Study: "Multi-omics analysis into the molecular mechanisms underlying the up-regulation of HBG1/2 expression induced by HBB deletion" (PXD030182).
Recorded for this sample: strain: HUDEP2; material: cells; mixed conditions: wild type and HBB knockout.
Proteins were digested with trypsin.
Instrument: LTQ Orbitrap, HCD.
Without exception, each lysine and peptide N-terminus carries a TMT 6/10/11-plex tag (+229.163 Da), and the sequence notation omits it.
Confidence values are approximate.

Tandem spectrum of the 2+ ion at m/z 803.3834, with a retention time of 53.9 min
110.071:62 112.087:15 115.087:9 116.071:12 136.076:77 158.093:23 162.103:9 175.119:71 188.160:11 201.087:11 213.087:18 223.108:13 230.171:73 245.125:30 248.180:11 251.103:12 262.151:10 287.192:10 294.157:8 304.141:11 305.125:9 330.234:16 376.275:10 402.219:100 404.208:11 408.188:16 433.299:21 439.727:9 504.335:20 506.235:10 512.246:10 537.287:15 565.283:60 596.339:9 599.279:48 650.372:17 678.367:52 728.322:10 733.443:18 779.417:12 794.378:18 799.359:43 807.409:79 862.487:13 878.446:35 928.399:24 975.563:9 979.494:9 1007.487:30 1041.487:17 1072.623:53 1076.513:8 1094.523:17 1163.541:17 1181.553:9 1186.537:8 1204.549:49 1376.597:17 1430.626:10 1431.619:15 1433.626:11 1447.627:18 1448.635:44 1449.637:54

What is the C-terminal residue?
Arginine, i.e. R.

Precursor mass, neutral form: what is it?
Neutral mass: 1604.752 Da; formula: (m/z − 1.00728) × 2.

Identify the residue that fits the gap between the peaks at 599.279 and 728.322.
The gap amounts to 129.043; the matching residue is glutamate (E) at residue mass 129.043.

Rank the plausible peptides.
GDYIEAESSYSR (firm, 99%)

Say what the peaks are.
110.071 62 ?
112.087 15 immonium R-NH3
115.087 9 ?
116.071 12 ?
136.076 77 immonium Y
158.093 23 y1-NH3
162.103 9 ?
175.119 71 y1
188.160 11 ?
201.087 11 internal EA
213.087 18 ?
223.108 13 internal SY-CO
230.171 73 intact tag
245.125 30 y2-NH3
248.180 11 ?
251.103 12 internal SY
262.151 10 y2
287.192 10 b1
294.157 8 ?
304.141 11 ?
305.125 9 ?
330.234 16 ?
376.275 10 ?
402.219 100 b2
404.208 11 ?
408.188 16 y3-NH3
433.299 21 ?
439.727 9 ?
504.335 20 ?
506.235 10 ?
512.246 10 y4
537.287 15 a3
565.283 60 b3
596.339 9 ?
599.279 48 y5
650.372 17 a4
678.367 52 b4
728.322 10 y6
733.443 18 ?
779.417 12 a5
794.378 18 p-H2O^2
799.359 43 y7
807.409 79 b5
862.487 13 ?
878.446 35 b6
928.399 24 y8
975.563 9 ?
979.494 9 a7
1007.487 30 b7
1041.487 17 y9
1072.623 53 ?
1076.513 8 b8-H2O
1094.523 17 b8
1163.541 17 b9-H2O
1181.553 9 b9
1186.537 8 y10-H2O
1204.549 49 y10
1376.597 17 ?
1430.626 10 ?
1431.619 15 ?
1433.626 11 ?
1447.627 18 ?
1448.635 44 ?
1449.637 54 ?

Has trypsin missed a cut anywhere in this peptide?
The peptide contains none.

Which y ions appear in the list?
y1, y2, y4, y5, y6, y7, y8, y9 and y10.

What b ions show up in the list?
b1, b2, b3, b4, b5, b6, b7, b8 and b9.

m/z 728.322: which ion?
Ion y6 is the peak at m/z 728.322: the last 6 residues (ESSYSR), charge 1+.